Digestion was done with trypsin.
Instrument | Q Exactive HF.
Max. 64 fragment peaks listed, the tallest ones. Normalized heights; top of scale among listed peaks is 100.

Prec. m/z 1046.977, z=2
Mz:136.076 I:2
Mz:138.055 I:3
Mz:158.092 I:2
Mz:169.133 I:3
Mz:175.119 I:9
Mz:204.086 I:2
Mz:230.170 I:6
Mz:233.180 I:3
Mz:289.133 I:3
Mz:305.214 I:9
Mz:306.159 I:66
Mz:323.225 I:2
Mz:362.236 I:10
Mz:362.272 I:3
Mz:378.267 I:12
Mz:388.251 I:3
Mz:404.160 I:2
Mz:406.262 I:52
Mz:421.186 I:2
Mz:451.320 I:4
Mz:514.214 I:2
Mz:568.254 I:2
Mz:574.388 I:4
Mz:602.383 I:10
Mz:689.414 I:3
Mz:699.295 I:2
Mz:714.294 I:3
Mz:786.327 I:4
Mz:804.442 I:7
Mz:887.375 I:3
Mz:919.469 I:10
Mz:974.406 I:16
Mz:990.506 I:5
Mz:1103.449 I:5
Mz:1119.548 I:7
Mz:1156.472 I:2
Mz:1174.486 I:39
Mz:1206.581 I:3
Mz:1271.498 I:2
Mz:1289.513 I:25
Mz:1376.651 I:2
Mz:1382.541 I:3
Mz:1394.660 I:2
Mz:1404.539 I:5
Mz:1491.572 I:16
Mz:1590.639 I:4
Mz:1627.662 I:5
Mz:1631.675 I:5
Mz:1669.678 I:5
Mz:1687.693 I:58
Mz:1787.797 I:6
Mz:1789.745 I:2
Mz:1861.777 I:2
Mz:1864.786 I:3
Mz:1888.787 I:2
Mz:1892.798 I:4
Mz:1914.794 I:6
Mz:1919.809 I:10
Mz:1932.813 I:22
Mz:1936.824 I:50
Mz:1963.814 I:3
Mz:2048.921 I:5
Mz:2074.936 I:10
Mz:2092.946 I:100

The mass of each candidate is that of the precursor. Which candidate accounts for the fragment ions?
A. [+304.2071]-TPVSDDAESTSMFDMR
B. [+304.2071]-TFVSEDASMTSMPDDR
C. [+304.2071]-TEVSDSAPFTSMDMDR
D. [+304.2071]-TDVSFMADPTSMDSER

Final answer: A, [+304.2071]-TPVSDDAESTSMFDMR. In terms of matched b and y ions, the counts are 25 for A, 3 for B, 4 for C and 3 for D.

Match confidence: 0.99
Assigned peaks: 175.12 [y1], 306.16 [y2], 421.19 [y3], 568.25 [y4], 699.30 [y5], 786.33 [y6], 887.38 [y7], 974.41 [y8], 1103.45 [y9], 1174.49 [y10], 1289.51 [y11], 1404.54 [y12], 1491.57 [y13], 1590.64 [y14], 1687.69 [y15], 406.26 [b1], 602.38 [b3], 689.41 [b4], 804.44 [b5], 919.47 [b6], 990.51 [b7], 1119.55 [b8], 1206.58 [b9], 1394.66 [b11], 1787.80 [b14], 158.09 [y1-NH3], 289.13 [y2-NH3], 404.16 [y3-NH3], 1156.47 [y10-H2O], 1271.50 [y11-H2O], 1669.68 [y15-H2O], 1376.65 [b11-H2O], 378.27 [a1], 574.39 [a3], 2092.95 [prec], 514.21 [int PVSDD], 305.21 [intact tag]